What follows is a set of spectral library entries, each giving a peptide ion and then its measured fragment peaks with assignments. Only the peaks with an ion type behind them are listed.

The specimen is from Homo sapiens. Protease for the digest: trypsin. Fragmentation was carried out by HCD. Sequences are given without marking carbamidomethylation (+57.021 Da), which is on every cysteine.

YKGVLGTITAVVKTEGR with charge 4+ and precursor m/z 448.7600
(136.075 36) <Imm-Y>;(143.117 12) <int LG-CO>;(145.096 21) <int TA-CO>;(158.092 8) <y1-NH3+>;(171.112 12) <int LG>;(173.091 38) <int TA>;(175.118 7) <y1+>;(187.143 19) <int TI-CO>;
(197.127 8) <int TI-H2O>;(215.138 9) <int TI>;(228.170 14) <int VK>;(232.139 65) <y2+>;(254.149 11) <int LGT-H2O>;(270.181 8) <int GVL>;(272.159 33) <int LGT>;(275.137 6) <b2-NH3+>;
(287.152 6) <y5-NH3++>;(292.164 15) <b2+>;(295.664 24) <y5++>;(336.193 9) <y6-H2O++>;(345.199 33) <y6++>;(361.179 15) <y3+>;(371.228 8) <int VLGT>;(394.733 43) <y7++>;
(430.251 57) <y8++>;(462.228 93) <y4+>;(471.771 9) <y9-H2O++>;(480.775 100) <y9++>;(537.316 21) <y10++>;(578.834 6) <y11-H2O++>;(579.336 6) <y11-H2O++ iso1>;(590.323 96) <y5+>;
(607.346 24) <y12-H2O++>;(616.352 6) <y12++>;(616.856 9) <y12++ iso1>;(618.356 7) <b6+>;(663.889 9) <y13-H2O++>;(689.391 97) <y6+>;(701.396 16) <b7-H2O+>;(719.408 14) <b7+>;
(788.458 33) <y7+>;(859.498 16) <y8+>;(960.545 16) <y9+>
ID confidence: secure

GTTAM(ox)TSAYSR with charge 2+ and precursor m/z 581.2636
(131.081 7) <a2+>;(145.097 9) <int TA-CO>;(155.081 5) <int TA-H2O>;(159.076 6) <b2+>;(173.092 10) <int TA>;(175.119 11) <y1+>;(219.079 7) <int AM(ox)>;(242.113 41) <b3-H2O+>;
(249.090 6) <int M(ox)T>;(260.123 9) <b3+>;(262.152 8) <y2+>;(313.149 25) <b4-H2O+>;(407.183 12) <y7-H2O++>;(416.185 9) <y7++>;(425.214 22) <y3+>;(493.222 11) <y9-H2O++>;
(496.251 20) <y4+>;(583.282 80) <y5+>;(684.331 100) <y6+>;(767.366 47) <y7-CH4SO+>;(831.369 88) <y7+>;(838.406 22) <y8-CH4SO+>;(902.402 31) <y8+>;(1003.451 9) <y9+>
ID confidence: secure

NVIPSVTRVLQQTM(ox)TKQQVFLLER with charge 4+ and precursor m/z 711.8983
(157.097 2) <int PS-CO>;(175.119 9) <y1+>;(185.092 4) <int PS>;(186.124 88) <a2+>;(214.119 87) <b2+>;(230.150 3) <int TK>;(304.161 3) <y2+>;(309.192 3) <b3-H2O+>;
(310.174 2) <b3-NH3+>;(327.202 31) <b3+>;(417.246 4) <y3+>;(530.331 6) <y4+>;(541.310 2) <int PSVTR>;(580.844 4) <y9++>;(630.351 8) <y21++++>;(630.602 11) <y21++++ iso1>;
(630.851 9) <y21++++ iso2>;(640.381 2) <int PSVTRV>;(677.398 13) <y5+>;(704.886 2) <y11++>;(755.404 2) <y12++>;(776.462 10) <y6+>;(778.774 3) <y19+++>;(840.132 100) <y21+++>;
(877.826 24) <y22+++>;(904.525 12) <y7+>;(1015.561 3) <y8-NH3+>;(1032.584 18) <y8+>;(1160.682 3) <y9+>;(1261.725 4) <y10+>
ID confidence: secure

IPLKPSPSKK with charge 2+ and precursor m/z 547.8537
(129.103 69) <y1-H2O+>;(130.087 12) <y1-NH3+>;(147.114 16) <y1+>;(183.150 30) <a2+>;(185.093 3) <int PS>;(211.145 43) <b2+>;(242.188 5) <int LK>;(275.208 2) <y2+>;
(306.220 4) <b3-H2O+>;(313.189 24) <y6-H2O++>;(324.230 13) <b3+>;(339.240 19) <int PLK>;(377.234 2) <y7-H2O++>;(386.242 4) <y7++>;(441.284 3) <y4-H2O+>;(452.326 5) <b4+>;
(459.293 22) <y4+>;(474.801 3) <b9++>;(482.306 10) <y9-H2O++>;(482.807 10) <y9-H2O++ iso1>;(491.311 66) <y9++>;(497.275 21) <int PSPSK>;(538.845 3) <p-H2O++>;(625.371 26) <y6-H2O+>;
(643.380 100) <y6+>;(753.472 4) <y7-H2O+>;(771.475 21) <y7+>;(820.500 3) <b8+>;(884.556 22) <y8+>;(948.597 9) <b9+>;(981.626 8) <y9+>
ID confidence: secure